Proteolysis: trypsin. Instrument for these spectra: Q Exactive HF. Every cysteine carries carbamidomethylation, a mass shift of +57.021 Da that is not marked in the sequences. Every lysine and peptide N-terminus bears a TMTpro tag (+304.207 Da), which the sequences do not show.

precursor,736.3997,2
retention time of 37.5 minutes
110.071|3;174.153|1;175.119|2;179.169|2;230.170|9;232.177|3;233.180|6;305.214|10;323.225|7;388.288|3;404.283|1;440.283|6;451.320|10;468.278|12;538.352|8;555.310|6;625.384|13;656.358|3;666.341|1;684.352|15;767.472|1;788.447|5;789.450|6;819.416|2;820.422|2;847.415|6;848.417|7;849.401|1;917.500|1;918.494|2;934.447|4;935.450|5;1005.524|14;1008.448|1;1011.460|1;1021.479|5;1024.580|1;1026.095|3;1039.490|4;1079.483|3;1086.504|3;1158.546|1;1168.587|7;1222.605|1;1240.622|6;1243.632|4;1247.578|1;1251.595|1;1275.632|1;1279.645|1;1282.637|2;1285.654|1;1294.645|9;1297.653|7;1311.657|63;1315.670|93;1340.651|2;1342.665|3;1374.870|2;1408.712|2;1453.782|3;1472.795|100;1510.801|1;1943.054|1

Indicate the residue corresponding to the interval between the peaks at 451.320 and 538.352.
Observed 87.032, residue mass 87.032, matched to serine (S).

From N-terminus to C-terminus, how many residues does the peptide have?
A total of 7 residues.

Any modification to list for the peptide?
No, nothing to report.

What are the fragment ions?
- y1 +K, 451.320
- y2 +S, 538.352
- y3 +S, 625.384
- y4 +Y, 788.447
- b1 +Y, 468.278
- b2 +S, 555.310
- b3 +E, 684.352
- b4 +Y, 847.415
- b5 +S, 934.447
- b6 +S, 1021.479
- b3-H2O, 666.341
- a1, 440.283
- a3, 656.358
- a4, 819.416
- whole tag, 305.214

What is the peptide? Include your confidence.
1. YSEYSSK | 99%

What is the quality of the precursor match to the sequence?
Calculated m/z: 736.3999; error: -0.2 ppm.